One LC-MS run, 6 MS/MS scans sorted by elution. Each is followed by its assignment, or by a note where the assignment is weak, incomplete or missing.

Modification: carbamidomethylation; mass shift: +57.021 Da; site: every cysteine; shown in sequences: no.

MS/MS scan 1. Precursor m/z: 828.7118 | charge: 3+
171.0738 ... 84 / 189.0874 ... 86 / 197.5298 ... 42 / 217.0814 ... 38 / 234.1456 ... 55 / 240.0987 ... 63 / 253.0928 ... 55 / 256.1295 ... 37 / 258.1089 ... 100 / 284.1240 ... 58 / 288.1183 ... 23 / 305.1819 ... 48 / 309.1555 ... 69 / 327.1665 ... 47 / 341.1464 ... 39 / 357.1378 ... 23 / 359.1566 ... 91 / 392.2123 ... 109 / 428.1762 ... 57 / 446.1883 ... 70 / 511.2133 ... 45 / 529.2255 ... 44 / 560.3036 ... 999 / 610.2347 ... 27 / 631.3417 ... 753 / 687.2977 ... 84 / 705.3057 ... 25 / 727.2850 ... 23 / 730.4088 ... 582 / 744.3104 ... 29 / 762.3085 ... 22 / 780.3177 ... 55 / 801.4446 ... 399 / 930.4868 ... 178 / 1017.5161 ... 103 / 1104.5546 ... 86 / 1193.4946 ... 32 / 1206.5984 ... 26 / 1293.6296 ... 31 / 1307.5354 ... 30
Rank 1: STSTSTGTGPEGESTSSEAVAPASASK - 90%
Theoretical neutral mass: 2483.1147 Da | Precursor neutral mass: 2483.114 Da
Matched peaks: b2-H2O (171.07); b2 (189.09); int ES (217.08); y2 (234.15); int TGP (256.13); b3-H2O (258.11); int GPE (284.12); int SEA (288.12); y3 (305.18); int APAS (327.17); int GPEG (341.15); b4-H2O (359.16); y4 (392.21); b5-H2O (446.19); y6 (560.30); y7 (631.34); b8-H2O (705.31); y8 (730.41); y9 (801.44); y10 (930.49); y11 (1017.52); y12 (1104.55)

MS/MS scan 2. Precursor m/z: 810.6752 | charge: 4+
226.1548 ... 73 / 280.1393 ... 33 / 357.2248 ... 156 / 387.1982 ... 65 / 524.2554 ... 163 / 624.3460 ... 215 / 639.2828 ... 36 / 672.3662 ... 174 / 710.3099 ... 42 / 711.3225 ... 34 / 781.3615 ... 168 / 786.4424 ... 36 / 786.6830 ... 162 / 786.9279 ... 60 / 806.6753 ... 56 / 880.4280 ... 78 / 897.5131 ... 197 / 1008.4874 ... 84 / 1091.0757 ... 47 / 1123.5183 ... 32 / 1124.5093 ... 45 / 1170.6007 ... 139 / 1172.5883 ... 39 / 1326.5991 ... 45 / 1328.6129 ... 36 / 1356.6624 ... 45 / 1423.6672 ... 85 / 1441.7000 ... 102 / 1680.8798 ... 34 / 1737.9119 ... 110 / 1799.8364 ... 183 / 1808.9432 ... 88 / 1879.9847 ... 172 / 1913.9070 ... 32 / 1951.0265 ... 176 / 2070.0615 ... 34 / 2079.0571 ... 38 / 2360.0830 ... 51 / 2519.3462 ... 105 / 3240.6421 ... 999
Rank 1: TVRPTS(ph)PKLTQAAAGPVKADGSEPKPSNQVK - 70% / TVRPT(ph)SPKLTQAAAGPVKADGSEPKPSNQVK - 10%
Positional isomers that this scan does not fully resolve.
Precursor neutral mass: 3238.672 Da
Matched peaks under the best match: b3 (357.22); b6-H3PO4 (624.35); y6 (672.37); y8 (897.51); y11 (1170.60); y13 (1356.66); y16 (1680.88); y17 (1737.91); y18 (1808.94); y19 (1879.98); y20 (1951.03); b20 (2070.06); y21 (2079.06)

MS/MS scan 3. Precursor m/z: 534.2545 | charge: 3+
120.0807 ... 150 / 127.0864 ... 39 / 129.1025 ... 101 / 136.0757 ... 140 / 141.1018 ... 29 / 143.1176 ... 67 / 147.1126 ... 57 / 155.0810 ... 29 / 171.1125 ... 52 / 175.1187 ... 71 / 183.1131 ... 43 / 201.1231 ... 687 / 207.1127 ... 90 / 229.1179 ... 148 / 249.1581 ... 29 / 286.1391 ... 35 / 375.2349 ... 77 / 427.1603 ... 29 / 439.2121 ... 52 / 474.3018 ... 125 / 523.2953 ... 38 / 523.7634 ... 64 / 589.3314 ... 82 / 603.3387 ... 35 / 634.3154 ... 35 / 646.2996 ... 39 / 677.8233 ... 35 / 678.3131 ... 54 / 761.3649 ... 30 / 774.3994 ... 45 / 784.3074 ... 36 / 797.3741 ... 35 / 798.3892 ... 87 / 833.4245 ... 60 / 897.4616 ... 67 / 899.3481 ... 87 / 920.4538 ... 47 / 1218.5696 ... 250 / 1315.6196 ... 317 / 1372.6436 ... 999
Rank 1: DLGPGDREGDDVISR - 90%
Theoretical neutral mass: 1599.7489 Da | Precursor neutral mass: 1599.742 Da
Matched peaks: int GP-CO (127.09); int LG-CO (143.12); int GP (155.08); int LG (171.11); y1 (175.12); a2 (201.12); b2 (229.12); b3 (286.14); y3 (375.23); y12^3 (439.21); y4 (474.30); y9^2 (523.76); y5 (589.33); y13-H2O^2 (677.82); y13-NH3^2 (678.31); y11 (1218.57); y12 (1315.62); y13 (1372.64)

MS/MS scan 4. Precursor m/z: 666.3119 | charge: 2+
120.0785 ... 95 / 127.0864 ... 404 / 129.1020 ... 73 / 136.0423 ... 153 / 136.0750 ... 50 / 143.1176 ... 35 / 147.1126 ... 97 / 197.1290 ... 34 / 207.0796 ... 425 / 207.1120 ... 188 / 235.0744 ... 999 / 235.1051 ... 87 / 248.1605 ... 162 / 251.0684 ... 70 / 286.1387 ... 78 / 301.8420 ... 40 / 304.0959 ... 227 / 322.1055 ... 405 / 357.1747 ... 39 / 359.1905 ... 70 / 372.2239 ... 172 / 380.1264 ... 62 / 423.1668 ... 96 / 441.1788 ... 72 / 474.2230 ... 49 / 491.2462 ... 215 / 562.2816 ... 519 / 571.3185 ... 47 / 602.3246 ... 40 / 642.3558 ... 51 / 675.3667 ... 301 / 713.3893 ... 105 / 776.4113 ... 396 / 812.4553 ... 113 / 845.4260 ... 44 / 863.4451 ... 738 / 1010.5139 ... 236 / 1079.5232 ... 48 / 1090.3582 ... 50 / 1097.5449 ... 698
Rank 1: AM(diox)SFSTIANETK - 90%
Theoretical neutral mass: 1330.6075 Da | Precursor neutral mass: 1330.609 Da
Matched peaks: imm. F (120.08); y1-H2O (129.10); y1 (147.11); a2 (207.08); int SF-CO (207.11); b2 (235.07); int SF (235.11); y2 (248.16); int M(diox)S (251.07); b3-H2O (304.10); b3 (322.11); y3-H2O (359.19); y4-NH3 (474.22); y4 (491.25); y5 (562.28); y6 (675.37); y7 (776.41); y8 (863.45); y9 (1010.51); y10 (1097.54)

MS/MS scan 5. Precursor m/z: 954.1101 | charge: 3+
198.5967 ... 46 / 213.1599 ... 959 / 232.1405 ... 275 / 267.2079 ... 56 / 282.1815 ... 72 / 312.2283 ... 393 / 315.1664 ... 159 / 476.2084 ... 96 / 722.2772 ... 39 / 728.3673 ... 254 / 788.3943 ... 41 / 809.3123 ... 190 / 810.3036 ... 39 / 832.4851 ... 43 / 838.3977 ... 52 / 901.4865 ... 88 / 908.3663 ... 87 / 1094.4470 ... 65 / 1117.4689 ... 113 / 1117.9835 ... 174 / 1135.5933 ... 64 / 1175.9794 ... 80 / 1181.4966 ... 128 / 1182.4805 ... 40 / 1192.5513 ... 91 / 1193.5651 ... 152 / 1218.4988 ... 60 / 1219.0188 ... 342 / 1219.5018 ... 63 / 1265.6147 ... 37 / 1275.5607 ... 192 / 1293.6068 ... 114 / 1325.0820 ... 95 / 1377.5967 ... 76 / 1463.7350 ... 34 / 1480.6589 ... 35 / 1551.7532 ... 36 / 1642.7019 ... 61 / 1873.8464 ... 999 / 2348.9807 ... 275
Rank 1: VLVLSN(deam)GMGDPNREPVSWVSMDEDGR - 85%
Theoretical neutral mass: 2859.3167 Da | Precursor neutral mass: 2859.308 Da
Matched peaks: b2 (213.16); y2 (232.14); b3 (312.23); y4 (476.21); y6 (722.28); y7 (809.31); y8 (908.37); y9 (1094.45); y20^2 (1117.47); y10 (1181.50); y22^2 (1218.50); y12 (1377.60); y16 (1873.85); y21 (2348.98)

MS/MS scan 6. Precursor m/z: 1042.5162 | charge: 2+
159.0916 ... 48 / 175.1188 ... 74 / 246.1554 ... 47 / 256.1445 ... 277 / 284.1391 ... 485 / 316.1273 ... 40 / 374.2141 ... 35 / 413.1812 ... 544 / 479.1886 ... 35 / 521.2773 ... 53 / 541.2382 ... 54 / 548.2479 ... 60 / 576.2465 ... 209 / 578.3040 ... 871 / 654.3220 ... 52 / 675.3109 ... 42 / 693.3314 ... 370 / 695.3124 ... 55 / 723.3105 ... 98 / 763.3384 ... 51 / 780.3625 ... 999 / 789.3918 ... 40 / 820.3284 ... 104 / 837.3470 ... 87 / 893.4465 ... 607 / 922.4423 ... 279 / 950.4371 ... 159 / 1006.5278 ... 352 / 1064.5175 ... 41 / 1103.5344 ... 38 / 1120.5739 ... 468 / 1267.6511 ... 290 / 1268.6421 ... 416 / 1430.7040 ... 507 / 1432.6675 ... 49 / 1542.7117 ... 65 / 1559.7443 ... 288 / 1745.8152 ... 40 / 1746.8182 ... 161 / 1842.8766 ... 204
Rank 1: AGIPWEYFNLISN(deam)GFQAR - 99%
Theoretical neutral mass: 2083.0163 Da | Precursor neutral mass: 2083.018 Da
Matched peaks: imm. W (159.09); y1 (175.12); y2 (246.16); int PW-CO (256.14); int PW (284.14); int WE (316.13); y3 (374.21); int PWE (413.18); int WEY (479.19); y4 (521.28); int PWEY (576.25); y5 (578.30); b6 (654.32); y6 (693.33); int PWEYF (723.31); y7-NH3 (763.34); y7 (780.36); y8 (893.45); y9 (1006.53); y10 (1120.57); y11 (1267.65); y12 (1430.70); y13-NH3 (1542.71); y13 (1559.74); y14 (1745.82); y15 (1842.88)

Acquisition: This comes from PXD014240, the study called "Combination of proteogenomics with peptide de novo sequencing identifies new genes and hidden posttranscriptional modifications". Origin (species): Sordaria macrospora. Experimental condition: strain: R19027 (wild type); genotype: wild type; genome: PRJNA391581; material: mycelium; time: 7 days; medium: BMM liquid medium; method: trypsin digestion, pH 8. Protease for the digest: trypsin.